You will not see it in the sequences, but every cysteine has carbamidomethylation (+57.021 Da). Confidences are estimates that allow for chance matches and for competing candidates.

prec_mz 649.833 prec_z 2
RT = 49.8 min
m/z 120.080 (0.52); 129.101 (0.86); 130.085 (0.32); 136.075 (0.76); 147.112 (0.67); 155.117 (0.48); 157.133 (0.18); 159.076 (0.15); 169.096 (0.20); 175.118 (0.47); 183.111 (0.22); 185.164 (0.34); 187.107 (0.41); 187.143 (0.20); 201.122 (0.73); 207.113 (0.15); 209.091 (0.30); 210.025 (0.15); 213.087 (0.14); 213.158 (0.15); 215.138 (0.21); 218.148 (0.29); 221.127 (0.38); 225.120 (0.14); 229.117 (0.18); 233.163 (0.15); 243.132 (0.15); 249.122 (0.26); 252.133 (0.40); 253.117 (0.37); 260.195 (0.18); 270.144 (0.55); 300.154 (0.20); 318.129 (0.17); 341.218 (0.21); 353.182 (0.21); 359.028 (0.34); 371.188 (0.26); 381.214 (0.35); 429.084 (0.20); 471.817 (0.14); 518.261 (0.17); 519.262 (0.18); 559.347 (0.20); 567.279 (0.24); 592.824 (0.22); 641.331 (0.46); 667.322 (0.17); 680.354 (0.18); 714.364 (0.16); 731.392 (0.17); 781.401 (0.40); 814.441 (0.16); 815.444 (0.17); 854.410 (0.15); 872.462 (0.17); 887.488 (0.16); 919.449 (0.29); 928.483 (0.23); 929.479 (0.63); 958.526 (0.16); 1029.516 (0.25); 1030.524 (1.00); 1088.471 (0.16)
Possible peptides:
  [+26.0157]-DKTFTIADYAK, fairly high, 85%
  other, very low, 15%
Modified residues: an acetaldehyde adduct on the N-terminus
Monoisotopic mass: 1297.6554 Da
Bonds covered: 8 of 10
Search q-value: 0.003
From protein: S-layer protein (TIGR01564 family) (HNP90_001164, A0A7J9PGB5)
Order not fixed by the main ion series: D1-K2, A7-D8
Fragment ions: imm(F) at 120.080, y(1)-H2O at 129.101, y(1)-NH3 at 130.085, imm(Y) at 136.075, y(1) at 147.112, y(2)-NH3 at 201.122, y(2) at 218.148, b(2)-H2O at 252.133, b(2)-NH3 at 253.117, b(2) at 270.144, int(IAD) at 300.154, b(3)-H2O at 353.182, b(3) at 371.188, y(3) at 381.214, b(4) at 518.261, y(5) at 567.279, precursor-NH3²⁺ at 641.331, y(6) at 680.354, b(6)-H2O at 714.364, y(7) at 781.401, y(8) at 928.483, y(9) at 1029.516

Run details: The sample analysed here came from Methanococcus maripaludis. Experimental condition: material: Strep-Tactin affinity-purified protein complexes. The proteins underwent trypsin digestion. Data were collected on Orbitrap Fusion Lumos.